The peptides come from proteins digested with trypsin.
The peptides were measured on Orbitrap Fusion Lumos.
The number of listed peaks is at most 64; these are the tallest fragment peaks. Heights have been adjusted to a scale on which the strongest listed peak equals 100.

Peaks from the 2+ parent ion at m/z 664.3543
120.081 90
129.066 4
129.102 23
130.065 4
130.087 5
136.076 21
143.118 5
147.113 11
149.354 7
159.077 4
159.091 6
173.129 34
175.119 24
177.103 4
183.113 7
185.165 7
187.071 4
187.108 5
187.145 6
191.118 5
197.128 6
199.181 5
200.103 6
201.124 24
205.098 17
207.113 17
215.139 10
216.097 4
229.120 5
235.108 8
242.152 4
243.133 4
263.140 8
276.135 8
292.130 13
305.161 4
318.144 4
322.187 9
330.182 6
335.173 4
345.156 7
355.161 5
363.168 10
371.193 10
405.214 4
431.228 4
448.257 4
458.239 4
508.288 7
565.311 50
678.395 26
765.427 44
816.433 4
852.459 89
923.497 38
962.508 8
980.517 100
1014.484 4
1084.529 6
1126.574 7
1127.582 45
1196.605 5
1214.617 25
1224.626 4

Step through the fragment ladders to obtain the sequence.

From precursor m/z 664.3543 and charge 2+, the neutral mass comes to 1326.694 Da.

For the y series, read from the C-terminus and start from water plus a proton (19.018):
y1 175.119: +156.101 = R
y2 322.187: +147.068 = F
y4 508.288: +186.101 = a gap, perhaps S + V
y5 565.311: +57.023 = G
y6 678.395: +113.084 = L/I
y7 765.427: +87.032 = S
y8 852.459: +87.032 = S
y9 923.497: +71.038 = A
y10 980.517: +57.020 = G
y11 1127.582: +147.065 = F
y12 1214.617: +87.035 = S
Last y ion to whole peptide (MH+): 113.08 = L/I

b series, N-terminal end first, starting from the mass of a proton (1.007):
b2 201.124: +200.117 = a gap, perhaps L/I + S, or T + V
b4 405.214: +204.090 = a gap, perhaps F + G

That gives LSFGASSLG<gap 186.101>FR; these steps do not settle the rest. I and L are not distinguished.

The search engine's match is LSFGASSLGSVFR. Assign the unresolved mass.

The gap of 186.101 is SV, calculated 186.100.
Whole peptide: calculated 1326.693 Da, measured 1326.694.

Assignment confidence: almost certain, 99%
Annotation:
- y10, 980.517
- Imm-F, 120.081
- y8, 852.459
- y5, 565.311
- y11, 1127.582
- y7, 765.427
- y9, 923.497
- a2, 173.129
- y6, 678.395
- y12, 1214.617
- y1, 175.119
- b2, 201.124
- internal FG, 205.098
- internal SF-CO, 207.113
- internal SFG, 292.130
- internal SFGA, 363.168
- y2, 322.187
- internal FGA, 276.135
- y10-H2O, 962.508
- internal SF, 235.108
- y4, 508.288
- b2-H2O, 183.113
- b3-H2O, 330.182
- y12-H2O, 1196.605
- internal SV, 187.108
- internal GAS, 216.097
- b5-H2O, 458.239
- internal FG-CO, 177.103
- b4, 405.214
- internal AS, 159.077
- y2-NH3, 305.161
- internal GA, 129.066